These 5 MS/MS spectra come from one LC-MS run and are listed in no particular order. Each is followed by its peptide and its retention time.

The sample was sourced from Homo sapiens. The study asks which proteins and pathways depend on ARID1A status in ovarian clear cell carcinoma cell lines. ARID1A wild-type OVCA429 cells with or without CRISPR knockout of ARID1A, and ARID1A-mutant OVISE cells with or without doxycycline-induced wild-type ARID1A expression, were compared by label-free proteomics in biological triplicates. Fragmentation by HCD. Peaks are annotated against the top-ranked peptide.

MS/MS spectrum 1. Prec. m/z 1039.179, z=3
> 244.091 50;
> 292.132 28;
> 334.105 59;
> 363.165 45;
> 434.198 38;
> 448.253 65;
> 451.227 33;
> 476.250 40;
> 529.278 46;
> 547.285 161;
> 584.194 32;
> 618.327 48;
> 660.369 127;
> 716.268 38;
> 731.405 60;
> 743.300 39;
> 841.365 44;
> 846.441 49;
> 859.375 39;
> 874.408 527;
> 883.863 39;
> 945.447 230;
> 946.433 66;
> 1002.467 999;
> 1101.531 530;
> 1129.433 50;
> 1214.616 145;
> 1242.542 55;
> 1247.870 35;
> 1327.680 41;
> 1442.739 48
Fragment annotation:
y3	451.227
y6	874.408
y7	945.447
y8	1002.467
y9	1101.531
y10	1214.616
y12	1442.739
b3	292.132
b4	363.165
b5	476.250
b6	547.285
b7	660.369
b8	731.405
b9	846.441
y3-NH3	434.198
b6-H2O	529.278
a5	448.253
QD internal	244.091
Proposed peptide: FGSAIALADLNNDGWQDLLVGAPYYFER (99%)
Eluted at 233.9 min

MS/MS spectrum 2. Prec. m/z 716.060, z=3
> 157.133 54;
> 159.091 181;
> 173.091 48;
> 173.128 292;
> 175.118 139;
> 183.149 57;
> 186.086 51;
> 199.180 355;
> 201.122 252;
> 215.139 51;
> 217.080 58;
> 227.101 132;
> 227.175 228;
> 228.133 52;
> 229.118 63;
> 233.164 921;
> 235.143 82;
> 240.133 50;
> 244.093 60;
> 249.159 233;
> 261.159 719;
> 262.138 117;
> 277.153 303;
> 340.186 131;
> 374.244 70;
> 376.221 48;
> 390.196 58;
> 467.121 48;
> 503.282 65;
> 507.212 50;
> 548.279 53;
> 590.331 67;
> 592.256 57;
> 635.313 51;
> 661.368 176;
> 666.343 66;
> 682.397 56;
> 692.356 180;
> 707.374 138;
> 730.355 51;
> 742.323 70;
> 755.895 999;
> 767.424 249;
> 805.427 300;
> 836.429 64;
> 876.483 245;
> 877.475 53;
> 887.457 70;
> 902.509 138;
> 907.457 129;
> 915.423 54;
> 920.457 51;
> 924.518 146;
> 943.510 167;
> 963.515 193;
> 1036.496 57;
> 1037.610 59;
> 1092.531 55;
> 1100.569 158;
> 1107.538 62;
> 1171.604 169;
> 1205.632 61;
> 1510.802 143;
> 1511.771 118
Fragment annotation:
y2	262.138
y3	390.196
y4	503.282
y5	666.343
y7	876.483
y8	963.515
y9	1100.569
y10	1171.604
y12²⁺	707.374
y13	1510.802
y13²⁺	755.895
y14²⁺	805.427
y16²⁺	943.510
b2	261.159
b3	374.244
a2	233.164
LL-CO internal	199.180
PE internal	227.101
LL internal	227.175
QD internal	244.093
LY-CO internal	249.159
LY internal	277.153
PEL internal	340.186
LYV internal	376.221
PELAH internal	548.279
PELAHS internal	635.313
Proposed peptide: FLLYVPELAHSPLYIQDK (99%)
Eluted at 182.8 min

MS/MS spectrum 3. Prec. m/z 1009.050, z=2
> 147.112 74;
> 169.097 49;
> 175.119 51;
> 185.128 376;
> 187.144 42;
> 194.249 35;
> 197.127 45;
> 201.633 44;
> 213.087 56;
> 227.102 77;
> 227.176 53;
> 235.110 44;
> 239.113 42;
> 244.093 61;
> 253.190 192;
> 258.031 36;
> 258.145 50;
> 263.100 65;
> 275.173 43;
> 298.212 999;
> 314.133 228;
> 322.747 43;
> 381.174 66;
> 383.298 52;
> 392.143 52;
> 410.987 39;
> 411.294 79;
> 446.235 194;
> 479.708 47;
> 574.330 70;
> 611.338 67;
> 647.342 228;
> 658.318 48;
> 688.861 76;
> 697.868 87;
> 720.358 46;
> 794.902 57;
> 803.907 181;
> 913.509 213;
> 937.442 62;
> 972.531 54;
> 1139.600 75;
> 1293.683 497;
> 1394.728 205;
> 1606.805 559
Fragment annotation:
y1	147.112
y2	275.173
y4	574.330
y7	913.509
y9	1139.600
y11	1293.683
y11²⁺	647.342
y12	1394.728
y12²⁺	697.868
y14	1606.805
y14²⁺	803.907
b2	185.128
b3	298.212
b4	411.294
y2-NH3	258.145
y12-H2O²⁺	688.861
y14-H2O²⁺	794.902
a4	383.298
PD internal	213.087
PE internal	227.102
LL internal	227.176
PDT internal	314.133
PGPE internal	381.174
Proposed peptide: LALLPDTPGPEPELWLQK (99%)
Eluted at 178.0 min

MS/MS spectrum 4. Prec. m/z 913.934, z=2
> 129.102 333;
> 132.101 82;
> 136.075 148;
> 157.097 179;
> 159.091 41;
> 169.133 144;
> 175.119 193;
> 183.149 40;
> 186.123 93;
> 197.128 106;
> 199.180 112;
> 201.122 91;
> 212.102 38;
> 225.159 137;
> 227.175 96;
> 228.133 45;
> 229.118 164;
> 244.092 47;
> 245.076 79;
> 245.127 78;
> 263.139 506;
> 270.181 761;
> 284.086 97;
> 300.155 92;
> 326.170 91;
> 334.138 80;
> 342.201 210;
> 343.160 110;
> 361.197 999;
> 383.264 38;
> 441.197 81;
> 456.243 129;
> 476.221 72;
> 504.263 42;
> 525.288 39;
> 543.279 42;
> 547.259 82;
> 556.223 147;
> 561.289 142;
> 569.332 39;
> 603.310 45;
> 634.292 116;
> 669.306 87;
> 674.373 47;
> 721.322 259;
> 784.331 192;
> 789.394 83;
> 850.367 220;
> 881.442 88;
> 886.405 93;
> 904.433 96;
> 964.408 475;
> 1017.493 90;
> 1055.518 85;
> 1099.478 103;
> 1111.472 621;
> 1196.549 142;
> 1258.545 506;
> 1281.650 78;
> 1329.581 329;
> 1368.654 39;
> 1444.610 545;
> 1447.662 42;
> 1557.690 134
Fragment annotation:
y1	175.119
y2	361.197
y3	476.221
y4	547.259
y5	634.292
y6	721.322
y7	850.367
y8	964.408
y9	1111.472
y10	1258.545
y11	1329.581
y12	1444.610
y13	1557.690
b2	157.097
b3	270.181
b4	383.264
b6	569.332
a2	129.102
LL-CO internal	199.180
LD-CO internal	201.122
LL internal	227.175
LD internal	229.118
NE internal	244.092
LDA internal	300.155
DAF internal	334.138
LLD internal	342.201
immonium W	159.091
Proposed peptide: GVLLDAFFNESSADWR (99%)
Eluted at 187.4 min

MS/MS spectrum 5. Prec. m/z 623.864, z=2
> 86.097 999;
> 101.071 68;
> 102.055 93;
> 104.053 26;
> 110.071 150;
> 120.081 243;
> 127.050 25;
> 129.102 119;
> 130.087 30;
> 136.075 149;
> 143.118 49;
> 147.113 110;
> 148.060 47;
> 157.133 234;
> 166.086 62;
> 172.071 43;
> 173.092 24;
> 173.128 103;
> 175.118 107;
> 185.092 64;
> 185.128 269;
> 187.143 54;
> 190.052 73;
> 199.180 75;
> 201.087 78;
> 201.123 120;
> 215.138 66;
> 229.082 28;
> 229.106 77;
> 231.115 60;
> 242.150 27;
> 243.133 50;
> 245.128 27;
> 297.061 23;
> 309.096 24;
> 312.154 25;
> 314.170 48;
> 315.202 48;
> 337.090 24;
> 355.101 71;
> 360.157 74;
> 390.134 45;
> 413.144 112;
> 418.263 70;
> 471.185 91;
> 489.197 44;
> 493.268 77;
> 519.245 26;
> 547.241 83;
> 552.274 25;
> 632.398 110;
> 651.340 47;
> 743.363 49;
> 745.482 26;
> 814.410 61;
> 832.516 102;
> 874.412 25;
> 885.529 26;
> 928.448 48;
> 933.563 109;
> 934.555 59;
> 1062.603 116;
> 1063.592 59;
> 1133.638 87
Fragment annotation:
y1	147.113
y4	418.263
y6	632.398
y7	745.482
y8	832.516
y9	933.563
y10	1062.603
y11	1133.638
b2	185.128
b3	314.170
y1-H2O	129.102
y1-NH3	130.087
a2	157.133
AE-CO internal	173.092
SI-CO internal	173.128
IT-CO internal	187.143
AE internal	201.087
SI internal	201.123
IT internal	215.138
immonium L/I	86.097
immonium E	102.055
Proposed peptide: IAETSITITGIK (99%)
Eluted at 89.7 min